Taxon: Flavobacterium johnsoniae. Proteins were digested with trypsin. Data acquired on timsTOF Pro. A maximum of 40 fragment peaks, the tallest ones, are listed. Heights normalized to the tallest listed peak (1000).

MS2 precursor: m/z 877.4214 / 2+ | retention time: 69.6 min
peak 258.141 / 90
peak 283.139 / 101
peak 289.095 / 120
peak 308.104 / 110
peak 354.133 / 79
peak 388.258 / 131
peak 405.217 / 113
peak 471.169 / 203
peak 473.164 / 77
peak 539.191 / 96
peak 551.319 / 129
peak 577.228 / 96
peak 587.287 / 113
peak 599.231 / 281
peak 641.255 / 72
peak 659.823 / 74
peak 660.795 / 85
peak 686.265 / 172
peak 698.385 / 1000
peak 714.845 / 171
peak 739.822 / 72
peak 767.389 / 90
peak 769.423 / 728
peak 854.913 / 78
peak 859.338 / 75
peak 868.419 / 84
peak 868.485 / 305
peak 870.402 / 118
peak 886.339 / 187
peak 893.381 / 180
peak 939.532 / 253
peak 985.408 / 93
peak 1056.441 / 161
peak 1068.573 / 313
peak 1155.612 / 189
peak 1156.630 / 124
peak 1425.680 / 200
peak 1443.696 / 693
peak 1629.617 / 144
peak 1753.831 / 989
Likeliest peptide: YFC[Carbamidomethyl]QSEAVAFYLQK (prob. 0.99)
Modifications: carbamidomethylation on C3 | Elemental formula: C82H116N18O23S | Calculated monoisotopic mass: 1752.8181 Da | Matched intensity: 78% | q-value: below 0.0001 | Observed mass: 1752.828 Da
Labelled peaks: y2-NH3 (258.141), a2 (283.139), C[Carbamidomethyl]Q internal (289.095), FC[Carbamidomethyl] internal (308.104), y3 (388.258), b3 (471.169), y4 (551.319), b4 (599.231), b5 (686.265), y5 (698.385), y6 (769.423), prec-H2O++ (868.419), y7 (868.485), b7 (886.339), y8 (939.532), b8 (985.408), b9 (1056.441), y9 (1068.573), y10 (1155.612), y12-H2O (1425.680), y12 (1443.696), prec (1753.831)